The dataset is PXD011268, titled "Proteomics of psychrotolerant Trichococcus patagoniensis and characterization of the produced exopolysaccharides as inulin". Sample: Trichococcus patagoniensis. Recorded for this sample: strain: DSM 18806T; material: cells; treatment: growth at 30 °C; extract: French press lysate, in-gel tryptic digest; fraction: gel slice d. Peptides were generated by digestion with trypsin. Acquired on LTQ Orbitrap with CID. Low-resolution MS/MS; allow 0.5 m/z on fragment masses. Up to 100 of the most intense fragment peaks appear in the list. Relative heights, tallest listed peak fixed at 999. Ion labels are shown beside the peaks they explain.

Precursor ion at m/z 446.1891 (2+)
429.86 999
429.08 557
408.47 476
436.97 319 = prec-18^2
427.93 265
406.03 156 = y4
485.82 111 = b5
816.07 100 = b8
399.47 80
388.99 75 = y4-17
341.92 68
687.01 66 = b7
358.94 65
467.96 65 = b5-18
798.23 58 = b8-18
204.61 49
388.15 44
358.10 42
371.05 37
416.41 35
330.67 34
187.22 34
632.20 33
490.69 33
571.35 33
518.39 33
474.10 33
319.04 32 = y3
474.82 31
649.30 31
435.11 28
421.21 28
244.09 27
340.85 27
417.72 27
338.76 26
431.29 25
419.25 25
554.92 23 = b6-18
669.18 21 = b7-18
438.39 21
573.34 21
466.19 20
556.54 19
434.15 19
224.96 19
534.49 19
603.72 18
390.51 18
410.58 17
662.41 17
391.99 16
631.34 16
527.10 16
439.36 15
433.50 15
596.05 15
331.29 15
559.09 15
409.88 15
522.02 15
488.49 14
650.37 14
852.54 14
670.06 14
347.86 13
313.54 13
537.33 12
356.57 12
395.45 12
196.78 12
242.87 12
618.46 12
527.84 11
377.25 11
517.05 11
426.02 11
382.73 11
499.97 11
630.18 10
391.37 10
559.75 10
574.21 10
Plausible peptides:
1. EIGGESNEG [confident]
Elemental formula: C34H54N10O18
Monoisotopic mass: 890.3618 Da
Error: +2.1 ppm
Cleavages seen: 4 of 8
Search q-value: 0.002
From protein: Large ribosomal subunit protein uL16 (rplP, A0A2T5IP78)
Position in protein: 136-144